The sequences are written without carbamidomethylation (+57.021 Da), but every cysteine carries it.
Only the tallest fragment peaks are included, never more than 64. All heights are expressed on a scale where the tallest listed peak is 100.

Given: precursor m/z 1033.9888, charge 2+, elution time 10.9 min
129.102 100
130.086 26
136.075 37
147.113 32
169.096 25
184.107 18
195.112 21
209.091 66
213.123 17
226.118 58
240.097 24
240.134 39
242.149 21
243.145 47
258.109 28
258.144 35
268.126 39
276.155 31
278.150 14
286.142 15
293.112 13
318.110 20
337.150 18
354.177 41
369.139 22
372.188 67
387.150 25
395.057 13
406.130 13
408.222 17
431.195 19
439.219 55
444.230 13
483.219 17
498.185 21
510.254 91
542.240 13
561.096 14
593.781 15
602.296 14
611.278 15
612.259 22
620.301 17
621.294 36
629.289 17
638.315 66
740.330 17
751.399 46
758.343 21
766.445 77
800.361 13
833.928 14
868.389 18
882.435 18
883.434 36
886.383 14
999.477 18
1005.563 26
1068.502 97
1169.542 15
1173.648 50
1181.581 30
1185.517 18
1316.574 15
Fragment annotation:
m/z 129.10: y1-H2O+
m/z 130.09: y1-NH3+
m/z 136.08: imm. Y
m/z 147.11: y1+
m/z 226.12: b2-NH3+
m/z 240.10: int EQ-H2O
m/z 242.15: int QL
m/z 243.15: b2+
m/z 258.11: int EQ
m/z 258.14: y2-H2O+
m/z 276.16: y2+
m/z 293.11: int YE
m/z 318.11: int GEM
m/z 354.18: b3-H2O+
m/z 369.14: int EQE-H2O
m/z 372.19: b3+
m/z 387.15: int EQE
m/z 431.20: int LGEM
m/z 439.22: y3+
m/z 444.23: int MIQA
m/z 483.22: b4-NH3+
m/z 510.25: y4+
m/z 611.28: b5-H2O+
m/z 612.26: b5-NH3+
m/z 620.30: y5-H2O+
m/z 621.29: y5-NH3+
m/z 629.29: b5+
m/z 638.32: y5+
m/z 740.33: b6-H2O+
m/z 751.40: y6+
m/z 868.39: b7-H2O+
m/z 882.44: y7+
m/z 886.38: b7+
m/z 999.48: b8+
m/z 1068.50: y9+
m/z 1181.58: y10+
m/z 1316.57: b11+
Peptide: NKEQEEQLGEMIQAYEK, probability 99%
Precursor mass error: +0.2 ppm; Share of listed intensity explained: 66%; Residues the ladder does not order: N1-K2, Q4-E5, E6-Q7, G9-E10

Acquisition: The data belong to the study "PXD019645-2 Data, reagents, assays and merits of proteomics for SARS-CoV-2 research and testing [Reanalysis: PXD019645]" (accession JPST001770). Protease for the digest: trypsin. Analysis was carried out on Orbitrap Fusion Lumos.